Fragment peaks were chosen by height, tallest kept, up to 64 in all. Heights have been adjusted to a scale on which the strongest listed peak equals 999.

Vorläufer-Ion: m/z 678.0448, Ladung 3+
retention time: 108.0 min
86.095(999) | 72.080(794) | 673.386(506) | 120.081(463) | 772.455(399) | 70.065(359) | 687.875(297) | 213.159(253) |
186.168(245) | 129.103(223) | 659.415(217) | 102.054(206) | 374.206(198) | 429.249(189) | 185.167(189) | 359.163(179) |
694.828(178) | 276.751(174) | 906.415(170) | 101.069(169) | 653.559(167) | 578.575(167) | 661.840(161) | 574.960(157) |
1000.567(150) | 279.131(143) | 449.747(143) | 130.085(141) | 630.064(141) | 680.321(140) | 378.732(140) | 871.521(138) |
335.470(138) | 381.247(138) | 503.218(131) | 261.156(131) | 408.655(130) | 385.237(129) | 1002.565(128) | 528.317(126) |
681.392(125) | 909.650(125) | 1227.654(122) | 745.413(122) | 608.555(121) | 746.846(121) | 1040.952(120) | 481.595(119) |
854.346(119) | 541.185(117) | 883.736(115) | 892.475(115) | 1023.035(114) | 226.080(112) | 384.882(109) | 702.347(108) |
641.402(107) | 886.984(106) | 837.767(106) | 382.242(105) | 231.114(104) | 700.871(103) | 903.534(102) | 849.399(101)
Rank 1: VLFISVPFEEVVGEILNK
Confidence in the match: 90%
Error: -8.2 ppm
Bond coverage: 8 of 17
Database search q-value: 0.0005
Ion assignments: {"imm P": 70.065, "imm V": 72.080, "imm L/I": 86.095, "imm E": 102.054, "imm F": 120.081, "y1-H2O": 129.103, "y1-NH3": 130.085, "a2": 185.167, "b2": 213.159, "y2": 261.156, "b6-H2O": 641.402, "b6": 659.415, "y6": 673.386, "y7": 772.455, "y8": 871.521, "b8": 903.534, "y9": 1000.567}

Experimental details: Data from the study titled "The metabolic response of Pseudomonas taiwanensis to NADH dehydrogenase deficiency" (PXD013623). Organism of origin: Pseudomonas taiwanensis. The sample: strain: VLB120; material: cells. Digestion protease: trypsin. The peptides were measured on 6550 iFunnel Q-TOF LC/MS.